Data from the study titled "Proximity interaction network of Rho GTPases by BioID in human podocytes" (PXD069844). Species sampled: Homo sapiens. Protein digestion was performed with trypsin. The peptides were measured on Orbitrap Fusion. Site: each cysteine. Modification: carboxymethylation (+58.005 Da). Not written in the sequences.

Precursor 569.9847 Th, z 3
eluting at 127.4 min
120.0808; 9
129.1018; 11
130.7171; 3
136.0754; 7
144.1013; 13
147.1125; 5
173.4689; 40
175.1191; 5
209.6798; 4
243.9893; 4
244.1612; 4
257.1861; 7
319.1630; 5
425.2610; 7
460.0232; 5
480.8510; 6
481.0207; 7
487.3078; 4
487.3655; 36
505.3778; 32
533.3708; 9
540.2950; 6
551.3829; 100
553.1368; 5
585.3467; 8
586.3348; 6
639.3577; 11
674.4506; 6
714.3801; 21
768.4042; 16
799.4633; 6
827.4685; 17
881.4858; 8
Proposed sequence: RSLLDELLEVDHIR - 99%
Mods: none; Error: +0.4 ppm; Share of listed intensity explained: 23%; Source protein: Sterol O-acyltransferase 1 (SOAT1, P35610); Protein's organism: Homo sapiens
Fragment annotation:
714.3801: b6
827.4685: b7
768.4042: y6
639.3577: y5
585.3467: b5
881.4858: y7
425.2610: y3
540.2950: y4
175.1191: y1